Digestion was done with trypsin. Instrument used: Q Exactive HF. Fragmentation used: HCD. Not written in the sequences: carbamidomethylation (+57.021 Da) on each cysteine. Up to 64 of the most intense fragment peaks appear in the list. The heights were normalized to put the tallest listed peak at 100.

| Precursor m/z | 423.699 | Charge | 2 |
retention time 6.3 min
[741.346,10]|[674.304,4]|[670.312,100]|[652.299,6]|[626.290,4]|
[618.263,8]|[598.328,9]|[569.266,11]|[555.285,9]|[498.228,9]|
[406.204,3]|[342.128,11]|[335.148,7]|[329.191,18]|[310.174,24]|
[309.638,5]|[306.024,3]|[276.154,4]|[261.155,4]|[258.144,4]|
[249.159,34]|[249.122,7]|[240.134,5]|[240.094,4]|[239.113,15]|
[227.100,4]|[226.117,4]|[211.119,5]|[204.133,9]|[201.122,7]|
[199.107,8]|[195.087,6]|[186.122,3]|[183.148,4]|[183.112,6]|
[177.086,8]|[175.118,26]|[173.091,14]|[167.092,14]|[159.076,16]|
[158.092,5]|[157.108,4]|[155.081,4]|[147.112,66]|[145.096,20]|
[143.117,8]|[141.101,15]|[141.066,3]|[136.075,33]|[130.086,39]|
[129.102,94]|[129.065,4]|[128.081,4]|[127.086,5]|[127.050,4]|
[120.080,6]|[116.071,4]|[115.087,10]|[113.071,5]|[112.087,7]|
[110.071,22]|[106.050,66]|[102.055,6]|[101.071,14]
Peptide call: TARPEDAS [secure]
Mods: none
Calculated mass: 845.3879 Da
Explained intensity: 34%
Bond coverage: 5 of 7
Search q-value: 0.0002
Fragment annotation: 102.055 is imm(E), 106.050 is y1, 112.087 is imm(R-NH3), 145.096 is a2, 155.081 is b2-H2O, 159.076 is y2-H2O, 173.091 is b2, 177.086 is y2, 329.191 is b3, 342.128 is internal PED, 498.228 is internal RPED, 555.285 is b5, 652.299 is b6-H2O, 670.312 is b6, 674.304 is y6, 741.346 is b7